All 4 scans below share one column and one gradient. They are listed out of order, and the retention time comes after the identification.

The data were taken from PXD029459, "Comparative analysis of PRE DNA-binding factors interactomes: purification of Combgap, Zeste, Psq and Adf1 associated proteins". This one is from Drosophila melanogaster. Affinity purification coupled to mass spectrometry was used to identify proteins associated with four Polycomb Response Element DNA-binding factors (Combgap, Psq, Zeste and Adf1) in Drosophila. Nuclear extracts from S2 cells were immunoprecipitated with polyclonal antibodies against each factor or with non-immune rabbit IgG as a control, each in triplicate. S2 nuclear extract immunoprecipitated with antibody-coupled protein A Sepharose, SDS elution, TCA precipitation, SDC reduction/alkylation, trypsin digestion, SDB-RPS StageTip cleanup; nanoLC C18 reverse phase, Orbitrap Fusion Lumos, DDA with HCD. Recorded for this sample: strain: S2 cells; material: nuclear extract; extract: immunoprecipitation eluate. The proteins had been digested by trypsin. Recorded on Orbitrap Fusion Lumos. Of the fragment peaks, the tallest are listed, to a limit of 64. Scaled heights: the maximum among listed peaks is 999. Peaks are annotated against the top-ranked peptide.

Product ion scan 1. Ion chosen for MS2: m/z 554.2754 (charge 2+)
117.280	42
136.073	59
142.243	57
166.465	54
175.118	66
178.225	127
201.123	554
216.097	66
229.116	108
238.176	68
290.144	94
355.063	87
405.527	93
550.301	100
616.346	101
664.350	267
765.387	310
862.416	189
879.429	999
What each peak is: 175.118 y1 +R, 290.144 y2 +D, 550.301 y4 +FI, 664.350 y5 +N, 765.387 y6 +T, 879.429 y7 +N, 229.116 b2 +DL, 862.416 y7-NH3, 201.123 a2, 216.097 NT internal
Sequence: DLNTNFIDR
P(correct): 0.99
Elution time: 40.9 minutes

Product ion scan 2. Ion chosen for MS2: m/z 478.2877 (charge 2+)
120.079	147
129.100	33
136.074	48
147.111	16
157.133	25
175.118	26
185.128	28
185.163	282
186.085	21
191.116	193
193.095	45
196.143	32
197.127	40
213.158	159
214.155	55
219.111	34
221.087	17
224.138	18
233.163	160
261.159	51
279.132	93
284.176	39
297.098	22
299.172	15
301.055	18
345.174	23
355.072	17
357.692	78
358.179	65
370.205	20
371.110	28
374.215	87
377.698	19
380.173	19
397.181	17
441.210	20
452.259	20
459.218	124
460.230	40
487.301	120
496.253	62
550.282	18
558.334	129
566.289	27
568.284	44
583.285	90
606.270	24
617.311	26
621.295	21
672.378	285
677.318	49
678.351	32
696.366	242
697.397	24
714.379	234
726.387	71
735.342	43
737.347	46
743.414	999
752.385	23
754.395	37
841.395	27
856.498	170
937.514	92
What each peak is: 175.118 y1 +R, 374.215 y3 +AQ, 487.301 y4 +L, 558.334 y5 +A, 672.378 y6 +N, 743.414 y7 +A, 856.498 y8 +L, 213.158 b2 +VL, 726.387 y7-NH3, 185.163 a2, 157.133 LA-CO internal, 185.128 LA internal, 186.085 AN internal, 299.172 LAN internal, 370.205 LANA internal
Sequence: VLANALAQR
P(correct): 0.99
Elution time: 25.7 minutes

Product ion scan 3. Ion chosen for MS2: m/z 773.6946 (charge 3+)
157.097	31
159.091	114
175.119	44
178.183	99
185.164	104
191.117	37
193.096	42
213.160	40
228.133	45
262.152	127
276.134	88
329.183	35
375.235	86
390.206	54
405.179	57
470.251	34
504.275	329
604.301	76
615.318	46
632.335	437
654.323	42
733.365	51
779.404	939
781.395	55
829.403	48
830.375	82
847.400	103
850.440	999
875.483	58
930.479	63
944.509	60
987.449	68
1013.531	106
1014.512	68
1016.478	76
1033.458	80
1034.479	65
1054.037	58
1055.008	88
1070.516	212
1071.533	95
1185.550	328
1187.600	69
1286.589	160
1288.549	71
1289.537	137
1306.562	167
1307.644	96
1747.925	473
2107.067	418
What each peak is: 175.119 y1 +R, 262.152 y2 +S, 375.235 y3 +L, 504.275 y4 +E, 632.335 y5 +Q, 779.404 y6 +F, 390.206 y6++, 850.440 y7 +A, 1070.516 y9 +GY, 1185.550 y10 +D, 1286.589 y11 +T, 157.097 b2 +VG, 228.133 b3 +A, 329.183 b4 +T, 604.301 b6 +FQ, 847.400 b8 +EN, 1033.458 b9 +W, 1306.562 b12 +TDG, 615.318 y5-NH3, 987.449 y16-NH3++, 830.375 b8-NH3, 1288.549 b12-H2O, 1289.537 b12-NH3, 276.134 FQ internal, 405.179 FQE internal, 159.091 W immonium
Sequence: VGATFQENWTDGYAFQELSR
P(correct): 0.99
Elution time: 63.6 minutes

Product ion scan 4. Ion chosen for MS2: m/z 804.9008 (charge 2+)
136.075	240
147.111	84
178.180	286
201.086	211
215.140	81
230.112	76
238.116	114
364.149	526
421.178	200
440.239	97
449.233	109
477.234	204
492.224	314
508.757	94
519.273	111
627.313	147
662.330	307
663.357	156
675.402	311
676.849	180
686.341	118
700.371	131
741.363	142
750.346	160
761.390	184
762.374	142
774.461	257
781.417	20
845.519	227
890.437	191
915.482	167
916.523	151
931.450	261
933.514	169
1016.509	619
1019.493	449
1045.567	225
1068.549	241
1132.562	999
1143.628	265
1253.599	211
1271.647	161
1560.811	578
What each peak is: 147.111 y1 +K, 421.178 y3 +C(cam)N, 492.224 y4 +A, 662.330 y6 +GI, 761.390 y7 +V, 890.437 y8 +E, 1019.493 y9 +E, 1132.562 y10 +L, 201.086 b2 +AE, 364.149 b3 +Y, 477.234 b4 +I, 136.075 Y immonium
Sequence: AEYILEEVGIAC(cam)NK
P(correct): 0.99
Elution time: 56.6 minutes